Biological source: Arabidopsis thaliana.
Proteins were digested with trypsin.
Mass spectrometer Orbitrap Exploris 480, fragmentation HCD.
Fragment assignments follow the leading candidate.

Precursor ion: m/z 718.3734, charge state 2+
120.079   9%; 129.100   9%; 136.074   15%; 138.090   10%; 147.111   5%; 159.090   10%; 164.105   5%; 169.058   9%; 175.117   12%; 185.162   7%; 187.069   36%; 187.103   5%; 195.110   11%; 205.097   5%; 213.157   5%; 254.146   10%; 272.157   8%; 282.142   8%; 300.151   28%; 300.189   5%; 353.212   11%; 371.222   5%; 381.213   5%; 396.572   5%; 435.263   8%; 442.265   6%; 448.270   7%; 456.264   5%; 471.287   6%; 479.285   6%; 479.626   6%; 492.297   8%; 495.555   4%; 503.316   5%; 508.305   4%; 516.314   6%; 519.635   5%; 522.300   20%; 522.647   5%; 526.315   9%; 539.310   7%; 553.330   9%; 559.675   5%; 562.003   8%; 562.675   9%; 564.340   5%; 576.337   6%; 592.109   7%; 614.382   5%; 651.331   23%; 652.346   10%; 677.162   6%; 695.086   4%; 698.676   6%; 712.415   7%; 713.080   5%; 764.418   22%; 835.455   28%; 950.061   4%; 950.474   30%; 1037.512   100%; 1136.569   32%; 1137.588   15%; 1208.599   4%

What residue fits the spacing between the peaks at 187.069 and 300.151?
Gap 113.082: leucine or isoleucine (L/I), residue mass 113.084.

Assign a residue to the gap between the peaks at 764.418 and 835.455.
With a residue mass of 71.037, alanine (A) matches the gap of 71.037.

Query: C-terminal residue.
R, arginine.

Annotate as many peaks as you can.
y1 at 175.12 | y3 at 435.26 | y4 at 522.30 | y5 at 651.33 | y6 at 764.42 | y7 at 835.46 | y8 at 950.47 | y9 at 1037.51 | y10 at 1136.57 | b2 at 187.07 | b3 at 300.15 | b2-H2O at 169.06 | b3-H2O at 282.14 | a3 at 272.16 | int LV-CO at 185.16 | int VS at 187.10 | int LV at 213.16 | int LVS at 300.19 | F immonium at 120.08

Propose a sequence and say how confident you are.
EGLVSDAIESFIR - high, 99%

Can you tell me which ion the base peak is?
At m/z 1037.512 the ion is y9, which denotes the last 9 residues (SDAIESFIR), charge 1+.

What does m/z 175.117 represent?
m/z 175.117 = y1; the last residue (R), charge 1+.